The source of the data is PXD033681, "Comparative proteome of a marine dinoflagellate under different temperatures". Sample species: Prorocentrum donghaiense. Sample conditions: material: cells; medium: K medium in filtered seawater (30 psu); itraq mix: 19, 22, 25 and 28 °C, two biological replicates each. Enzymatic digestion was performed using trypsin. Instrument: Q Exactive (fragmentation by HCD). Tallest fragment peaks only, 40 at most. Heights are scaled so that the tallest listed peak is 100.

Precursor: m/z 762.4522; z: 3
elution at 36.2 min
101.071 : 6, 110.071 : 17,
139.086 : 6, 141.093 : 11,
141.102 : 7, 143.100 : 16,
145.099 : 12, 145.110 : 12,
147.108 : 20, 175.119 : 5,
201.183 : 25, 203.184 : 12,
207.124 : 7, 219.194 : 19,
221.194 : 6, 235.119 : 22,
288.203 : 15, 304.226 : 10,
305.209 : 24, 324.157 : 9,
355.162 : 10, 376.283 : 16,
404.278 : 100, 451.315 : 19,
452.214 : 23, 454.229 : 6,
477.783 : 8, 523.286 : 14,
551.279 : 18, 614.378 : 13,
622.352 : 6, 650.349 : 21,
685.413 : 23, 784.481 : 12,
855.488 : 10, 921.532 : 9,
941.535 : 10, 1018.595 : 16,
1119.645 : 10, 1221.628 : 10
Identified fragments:
y1 451.315
y2 614.378
y3 685.413
y4 784.481
y5 921.532
y6 1018.595
y7 1119.645
y14^2+ 941.535
b1 404.278
b5 855.488
a1 376.283
int(PH-28) 207.124
int(PH) 235.119
int(PEQ) 355.162
int(PPEQ) 452.214
int(PEQV) 454.229
int(PPEQV) 551.279
int(PPEQVV) 650.349
Q immonium 101.071
H immonium 110.071
whole tag 305.209
Peptide candidates:
  [+304.2054]-VPPEQVVITPHVAYK[+304.2054] 99%
PTMs: an iTRAQ 8-plex tag on the N-terminus and an iTRAQ 8-plex tag on K15 | Molecular formula: C93[13C]14H173N25[15N]2O27 | Calculated monoisotopic mass: 2284.3405 Da | Mass error: -2.5 ppm | Bond coverage: 9 of 14 | From protein: D-isomer specific 2-hydroxyacid dehydrogenase NAD-binding domain-containing protein (PCOR1329_LOCUS80865, A0ABN9XXY3) | Location: 303-317 | Observed mass: 2284.335 Da | Order not fixed by the main ion series: P2-Q5, V6-I8